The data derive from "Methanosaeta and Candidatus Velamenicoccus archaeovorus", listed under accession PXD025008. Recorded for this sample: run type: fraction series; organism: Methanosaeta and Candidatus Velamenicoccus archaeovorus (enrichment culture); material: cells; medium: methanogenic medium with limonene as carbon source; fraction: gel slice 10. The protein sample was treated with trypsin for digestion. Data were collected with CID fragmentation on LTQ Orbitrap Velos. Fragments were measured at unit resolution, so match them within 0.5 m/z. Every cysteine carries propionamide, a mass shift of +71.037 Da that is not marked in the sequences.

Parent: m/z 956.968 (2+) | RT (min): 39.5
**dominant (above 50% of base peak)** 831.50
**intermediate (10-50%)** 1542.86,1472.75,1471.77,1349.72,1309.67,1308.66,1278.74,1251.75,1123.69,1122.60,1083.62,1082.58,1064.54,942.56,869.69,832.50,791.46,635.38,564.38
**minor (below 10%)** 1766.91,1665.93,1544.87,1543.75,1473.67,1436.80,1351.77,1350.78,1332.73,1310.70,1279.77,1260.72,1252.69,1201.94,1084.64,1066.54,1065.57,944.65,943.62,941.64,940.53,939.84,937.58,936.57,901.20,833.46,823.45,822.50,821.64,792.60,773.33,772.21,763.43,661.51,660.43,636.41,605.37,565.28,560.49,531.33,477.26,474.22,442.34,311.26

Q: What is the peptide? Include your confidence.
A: LSAVAYGEYQPVASNDTK - firm

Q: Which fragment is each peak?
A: 831.50: y8 | 1308.66: y12 | 1082.58: b10 | 832.50: y8+i | 1309.67: y12+i | 635.38: y6 | 1122.60: y10 | 942.56: y9-NH3 | 1471.77: y13 | 1083.62: b10+i | 1278.74: b12 | 564.38: y5 | 1472.75: y13+i | 1123.69: y10+i | 1542.86: y14 | 1064.54: b10-H2O | 1349.72: b13 | 791.46: b8 | 1251.75: y11 | 936.57: b9-H2O | 1350.78: b13+i | 943.62: y9-NH3+i | 605.37: b6 | 1543.75: y14+i | 1279.77: b12+i | 821.64: y15²⁺ | 636.41: y6+i | 937.58: b9-H2O+i | 941.64: y9-H2O | 565.28: y5+i | 1436.80: b14 | 773.33: b8-H2O | 1252.69: y11+i | 792.60: b8+i | 442.34: b5 | 1260.72: b12-H2O | 1332.73: b13-NH3 | 1665.93: b16 | 477.26: y4 | 763.43: a8 | 1766.91: b17